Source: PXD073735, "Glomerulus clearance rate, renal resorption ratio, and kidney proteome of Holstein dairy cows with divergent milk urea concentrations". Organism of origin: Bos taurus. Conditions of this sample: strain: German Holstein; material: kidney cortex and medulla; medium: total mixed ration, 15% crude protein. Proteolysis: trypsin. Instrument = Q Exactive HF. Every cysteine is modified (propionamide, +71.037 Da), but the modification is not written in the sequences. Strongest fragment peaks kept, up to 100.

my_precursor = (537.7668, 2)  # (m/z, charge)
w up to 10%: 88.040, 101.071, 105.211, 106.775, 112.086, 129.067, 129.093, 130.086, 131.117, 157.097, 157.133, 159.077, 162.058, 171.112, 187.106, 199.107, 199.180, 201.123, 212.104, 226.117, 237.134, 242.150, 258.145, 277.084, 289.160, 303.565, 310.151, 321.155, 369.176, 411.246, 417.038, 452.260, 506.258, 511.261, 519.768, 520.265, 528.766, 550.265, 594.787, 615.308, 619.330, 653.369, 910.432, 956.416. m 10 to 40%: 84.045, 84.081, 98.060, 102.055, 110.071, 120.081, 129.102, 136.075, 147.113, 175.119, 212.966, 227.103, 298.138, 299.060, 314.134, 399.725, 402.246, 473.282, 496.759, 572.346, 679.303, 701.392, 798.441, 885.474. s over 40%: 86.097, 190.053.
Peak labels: [(84.045, "imm. E-18"), (86.097, "imm. L/I"), (102.055, "imm. E"), (112.086, "imm. R-17"), (162.058, "a1"), (175.119, "y1"), (190.053, "b1"), (277.084, "b2"), (289.160, "y2"), (314.134, "int. SPE"), (399.725, "y7^2"), (402.246, "y3"), (473.282, "y4"), (528.766, "prec-18^2"), (572.346, "y5"), (701.392, "y6"), (798.441, "y7"), (885.474, "y8")]
Sequence: [Acetyl]-M[Oxidation]SPEVALNR
Est. probability: 0.99
PTMs: acetylation on the N-terminus and oxidation on M1
Calculated monoisotopic mass: 1073.5175 Da
Error: +1.4 ppm
Cleavages seen: 8 of 8
Protein match: BRISC and BRCA1-A complex member 2 (BABAM2, A6QQW8)
Organism: Bos taurus
Precursor neutral mass: 1073.519 Da
Order not shown by the fragments: none